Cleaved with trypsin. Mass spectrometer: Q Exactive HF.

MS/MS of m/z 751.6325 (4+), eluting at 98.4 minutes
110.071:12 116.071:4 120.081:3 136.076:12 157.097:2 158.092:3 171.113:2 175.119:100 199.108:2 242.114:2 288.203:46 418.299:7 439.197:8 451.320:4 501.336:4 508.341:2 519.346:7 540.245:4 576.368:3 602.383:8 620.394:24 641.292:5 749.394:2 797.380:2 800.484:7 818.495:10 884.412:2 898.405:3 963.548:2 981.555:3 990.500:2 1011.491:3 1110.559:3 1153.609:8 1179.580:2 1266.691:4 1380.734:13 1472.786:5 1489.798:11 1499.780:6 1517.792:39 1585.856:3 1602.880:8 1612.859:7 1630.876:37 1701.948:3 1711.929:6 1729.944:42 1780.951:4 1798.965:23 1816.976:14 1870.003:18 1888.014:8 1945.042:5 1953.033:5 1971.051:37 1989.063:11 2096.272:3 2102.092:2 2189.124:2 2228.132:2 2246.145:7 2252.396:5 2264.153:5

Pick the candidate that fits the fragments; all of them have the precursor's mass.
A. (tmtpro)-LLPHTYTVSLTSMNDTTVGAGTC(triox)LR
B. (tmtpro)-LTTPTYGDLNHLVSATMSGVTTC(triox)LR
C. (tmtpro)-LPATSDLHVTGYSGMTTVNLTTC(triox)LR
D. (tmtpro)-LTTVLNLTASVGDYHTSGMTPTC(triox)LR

B, namely (tmtpro)-LTTPTYGDLNHLVSATMSGVTTC(triox)LR. Number of matched b and y ions: 5 for A, 22 for B, 6 for C and 7 for D.

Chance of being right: 0.90
Assigned peaks: 175.119 is y(1)+, 288.203 is y(2)+, 1729.944 is b(13)+, 1517.792 is b(11)+, 1630.876 is b(12)+, 1971.051 is b(16)-H2O+, 620.394 is b(3)+, 1798.965 is b(14)-H2O+, 1870.003 is b(15)-H2O+, 1816.976 is b(14)+, 1380.734 is b(10)+, 110.071 is immonium H, 136.076 is immonium Y, 1989.063 is b(16)+, 1489.798 is a(11)+, 818.495 is b(5)+, 1888.014 is b(15)+, 1602.880 is a(12)+, 439.197 is y(3)+, 1153.609 is b(8)+, 602.383 is b(3)-H2O+, 519.346 is b(2)+, 800.484 is b(5)-H2O+, 418.299 is b(1)+, 2246.145 is b(19)-H2O+, 1612.859 is b(12)-H2O+, 1711.929 is b(13)-H2O+, 1499.780 is b(11)-H2O+, 2264.153 is b(19)+, 641.292 is y(5)+, 1266.691 is b(9)+, 501.336 is b(2)-H2O+, 540.245 is y(4)+, 981.555 is b(6)+, 158.092 is y(1)-NH3+, 1701.948 is a(13)+, 171.113 is int. TP-CO, 2189.124 is b(18)-H2O+, 797.380 is y(7)+, 884.412 is y(8)+, 963.548 is b(6)-H2O+, 157.097 is int. GV, 2102.092 is b(17)-H2O+, 199.108 is int. TP